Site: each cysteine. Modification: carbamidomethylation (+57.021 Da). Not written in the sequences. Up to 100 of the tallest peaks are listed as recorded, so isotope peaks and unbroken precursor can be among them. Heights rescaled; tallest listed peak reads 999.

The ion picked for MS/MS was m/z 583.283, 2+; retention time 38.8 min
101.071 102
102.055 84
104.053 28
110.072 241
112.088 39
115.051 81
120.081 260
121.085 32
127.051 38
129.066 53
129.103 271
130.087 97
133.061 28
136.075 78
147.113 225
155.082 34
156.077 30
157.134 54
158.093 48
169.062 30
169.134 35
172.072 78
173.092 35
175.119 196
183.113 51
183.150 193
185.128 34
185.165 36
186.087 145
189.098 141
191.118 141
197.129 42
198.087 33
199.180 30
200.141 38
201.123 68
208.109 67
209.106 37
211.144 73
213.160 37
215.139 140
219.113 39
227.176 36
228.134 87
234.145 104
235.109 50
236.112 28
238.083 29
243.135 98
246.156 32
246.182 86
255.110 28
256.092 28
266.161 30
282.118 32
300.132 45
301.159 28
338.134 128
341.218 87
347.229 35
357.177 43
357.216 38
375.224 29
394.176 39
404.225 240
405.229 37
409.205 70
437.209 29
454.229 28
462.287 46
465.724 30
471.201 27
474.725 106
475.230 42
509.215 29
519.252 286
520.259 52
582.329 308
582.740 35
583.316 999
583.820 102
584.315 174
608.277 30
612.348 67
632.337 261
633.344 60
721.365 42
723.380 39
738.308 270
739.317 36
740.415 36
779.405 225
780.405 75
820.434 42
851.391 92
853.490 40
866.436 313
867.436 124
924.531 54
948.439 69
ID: GGGQSFIDSAAR (99%)
Modified residues: none; Molecular formula: C48H76N16O18; Theoretical neutral mass: 1164.5523 Da; Cleavages seen: 9 of 11; Specificity: one end was not made by the enzyme
Interpreted peaks: 866.436 [y8], 519.252 [y5], 632.337 [y6], 120.081 [immonium F], 404.225 [y4], 779.405 [y7], 175.119 [y1], 867.436 [y8+i], 101.071 [immonium Q], 115.051 [b2], 172.072 [b3], 780.405 [y7+i], 633.344 [y6+i], 520.259 [y5+i], 158.093 [y1-17], 300.132 [b4], 112.088 [immonium R-17], 405.229 [y4+i], 121.085 [immonium F+i], 246.156 [y2], 282.118 [b4-18]

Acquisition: Digest: trypsin. Fragment spectra were generated by HCD and measured on Q Exactive HF.